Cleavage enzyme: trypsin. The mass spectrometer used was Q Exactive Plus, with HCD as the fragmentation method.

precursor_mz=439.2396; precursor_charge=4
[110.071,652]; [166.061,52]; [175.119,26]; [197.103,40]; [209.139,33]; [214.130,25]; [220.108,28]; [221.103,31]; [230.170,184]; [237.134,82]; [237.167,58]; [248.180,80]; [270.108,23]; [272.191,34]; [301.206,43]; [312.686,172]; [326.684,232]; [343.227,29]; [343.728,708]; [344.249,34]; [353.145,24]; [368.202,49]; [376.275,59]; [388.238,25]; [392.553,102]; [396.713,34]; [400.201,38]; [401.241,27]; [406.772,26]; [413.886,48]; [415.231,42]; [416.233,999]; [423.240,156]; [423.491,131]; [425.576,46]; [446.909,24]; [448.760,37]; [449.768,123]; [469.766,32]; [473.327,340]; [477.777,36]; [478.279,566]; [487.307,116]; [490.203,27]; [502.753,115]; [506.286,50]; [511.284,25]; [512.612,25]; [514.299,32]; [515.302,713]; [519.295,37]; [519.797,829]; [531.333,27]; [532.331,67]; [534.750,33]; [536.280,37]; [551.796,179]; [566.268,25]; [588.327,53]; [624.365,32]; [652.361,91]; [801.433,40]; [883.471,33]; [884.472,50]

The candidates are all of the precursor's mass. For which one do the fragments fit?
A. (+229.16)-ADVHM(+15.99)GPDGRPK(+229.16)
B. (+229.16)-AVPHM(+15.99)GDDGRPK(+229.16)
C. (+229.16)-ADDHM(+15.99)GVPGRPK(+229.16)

Result: A, (+229.16)-ADVHM(+15.99)GPDGRPK(+229.16). b and y ions matched in the spectrum: 18 for A, 7 for B and 8 for C.

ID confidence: very strong
Explained peaks:
ion	m/z
b_2	416.233
y_8-64(2+)	519.797
b_3	515.302
y_4(2+)	343.728
imm H	110.071
y_7(2+)	478.279
y_2	473.327
b_4(2+)	326.684
tag ion	230.170
y_8(2+)	551.796
parent-64(4+)	423.240
parent-64(4+) 13C	423.491
y_6(2+)	449.768
a_3	487.307
b_4	652.361
internal VH	237.134
y_1	376.275
y_2(2+)	237.167
y_8(3+)	368.202
y_9(3+)	413.886
b_1	301.206
b_5(2+)	400.201
internal VH-28	209.139
b_8(2+)	534.750
y_7-17(2+)	469.766
a_4	624.365
y_5(2+)	401.241
internal GR	214.130
a_2	388.238
y_10(3+)	446.909
internal GPD	270.108